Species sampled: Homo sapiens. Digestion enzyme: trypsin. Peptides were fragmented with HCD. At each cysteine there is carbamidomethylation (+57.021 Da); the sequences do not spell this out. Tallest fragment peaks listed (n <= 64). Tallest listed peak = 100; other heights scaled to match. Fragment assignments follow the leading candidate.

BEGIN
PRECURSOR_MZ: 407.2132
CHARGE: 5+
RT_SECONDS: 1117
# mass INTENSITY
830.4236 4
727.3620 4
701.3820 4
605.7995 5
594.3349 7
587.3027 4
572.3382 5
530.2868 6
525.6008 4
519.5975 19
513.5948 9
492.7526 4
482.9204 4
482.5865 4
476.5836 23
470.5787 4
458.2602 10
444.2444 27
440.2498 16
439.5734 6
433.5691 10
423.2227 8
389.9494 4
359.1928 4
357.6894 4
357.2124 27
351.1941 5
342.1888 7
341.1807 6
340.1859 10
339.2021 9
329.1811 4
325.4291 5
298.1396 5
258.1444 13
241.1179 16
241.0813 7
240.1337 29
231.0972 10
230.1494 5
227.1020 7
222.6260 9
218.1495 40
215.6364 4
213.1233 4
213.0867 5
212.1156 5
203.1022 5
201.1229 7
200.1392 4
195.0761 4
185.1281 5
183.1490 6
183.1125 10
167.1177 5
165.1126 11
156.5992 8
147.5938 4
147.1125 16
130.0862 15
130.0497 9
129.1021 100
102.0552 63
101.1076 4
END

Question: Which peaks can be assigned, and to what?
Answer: y1 147.1125 | y2 218.1495 | y4 444.2444 | y4(2+) 222.6260 | y5 572.3382 | y6 701.3820 | y6(2+) 351.1941 | y7 830.4236 | y9(2+) 530.2868 | y10(2+) 594.3349 | y11(3+) 439.5734 | y12(3+) 482.5865 | y13(3+) 525.6008 | b2 258.1444 | b3 357.2124 | b4 458.2602 | b5 587.3027 | y1-H2O 129.1021 | y1-NH3 130.0862 | y2-H2O 200.1392 | y2-NH3 201.1229 | y3-H2O 329.1811 | y6-H2O(2+) 342.1888 | b2-H2O 240.1337 | b2-NH3 241.1179 | b3-H2O 339.2021 | b3-NH3 340.1859 | b4-H2O 440.2498 | a1 101.1076 | a2 230.1494 | internal-TE-CO 203.1022 | internal-TE-H2O 213.0867 | internal-PE 227.1020 | internal-TE 231.0972 | internal-PEA 298.1396 | internal-EKT-H2O 341.1807 | internal-EKT 359.1928 | imm. E 102.0552 | y12(3+) iso1 482.9204

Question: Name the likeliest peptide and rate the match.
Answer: KEVTEEEKTKEEKPEAK
Estimated probability: 0.99

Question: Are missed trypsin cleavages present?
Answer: Yes: after K1, K8 and K10 (3 in all).

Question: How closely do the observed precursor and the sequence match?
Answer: The calculated m/z equals 407.2147; accordingly, the error equals -3.7 ppm.

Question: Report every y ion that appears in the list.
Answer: y1, y2, y4, y5, y6, y7, y9, y10, y11, y12 and y13.